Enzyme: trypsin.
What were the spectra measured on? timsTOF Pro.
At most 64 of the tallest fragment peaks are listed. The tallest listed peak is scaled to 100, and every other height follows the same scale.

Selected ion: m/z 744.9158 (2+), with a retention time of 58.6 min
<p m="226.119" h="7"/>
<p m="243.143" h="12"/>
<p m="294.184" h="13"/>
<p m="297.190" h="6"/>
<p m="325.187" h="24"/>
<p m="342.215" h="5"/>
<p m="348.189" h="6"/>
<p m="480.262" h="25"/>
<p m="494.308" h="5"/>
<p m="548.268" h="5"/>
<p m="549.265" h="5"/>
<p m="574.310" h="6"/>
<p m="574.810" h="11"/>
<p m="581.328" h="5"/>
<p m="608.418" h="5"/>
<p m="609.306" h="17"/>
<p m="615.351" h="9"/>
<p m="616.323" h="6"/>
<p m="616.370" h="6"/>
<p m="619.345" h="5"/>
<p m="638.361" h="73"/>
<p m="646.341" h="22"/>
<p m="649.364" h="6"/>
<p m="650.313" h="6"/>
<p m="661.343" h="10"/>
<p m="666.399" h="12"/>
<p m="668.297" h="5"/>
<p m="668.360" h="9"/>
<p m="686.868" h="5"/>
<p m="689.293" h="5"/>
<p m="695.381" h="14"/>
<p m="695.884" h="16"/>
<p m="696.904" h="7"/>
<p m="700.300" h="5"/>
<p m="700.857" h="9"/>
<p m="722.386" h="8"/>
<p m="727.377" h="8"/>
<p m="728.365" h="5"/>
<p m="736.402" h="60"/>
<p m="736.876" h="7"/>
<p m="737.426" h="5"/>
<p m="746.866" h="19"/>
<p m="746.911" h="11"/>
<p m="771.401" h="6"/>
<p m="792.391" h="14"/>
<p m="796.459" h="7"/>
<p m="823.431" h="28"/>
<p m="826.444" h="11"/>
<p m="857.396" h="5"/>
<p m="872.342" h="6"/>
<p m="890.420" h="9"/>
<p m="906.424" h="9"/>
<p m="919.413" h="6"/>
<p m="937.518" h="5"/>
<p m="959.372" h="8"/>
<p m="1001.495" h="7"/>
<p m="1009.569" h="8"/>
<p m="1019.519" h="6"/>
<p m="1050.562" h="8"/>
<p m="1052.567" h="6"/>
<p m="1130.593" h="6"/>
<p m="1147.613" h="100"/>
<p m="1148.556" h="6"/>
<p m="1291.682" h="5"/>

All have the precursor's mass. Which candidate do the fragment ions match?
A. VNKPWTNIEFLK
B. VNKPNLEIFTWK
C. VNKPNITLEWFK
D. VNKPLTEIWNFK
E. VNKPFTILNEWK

Answer: C

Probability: 99%
What each peak is: y2 294.184, b3-NH3 325.187, b3 342.215, y3 480.262, y9 2+ 574.310, y4 609.306, y10 2+ 638.361, b6-NH3 649.364, b6 666.399, internal PNITLE 668.360, y11-NH3 2+ 686.868, y11 2+ 695.381, y11 2+ isotope 695.884, y5 722.386, p-NH3 2+ 736.402, y6 823.431, b9 1009.569, y8 1050.562, y9-NH3 1130.593, y9 1147.613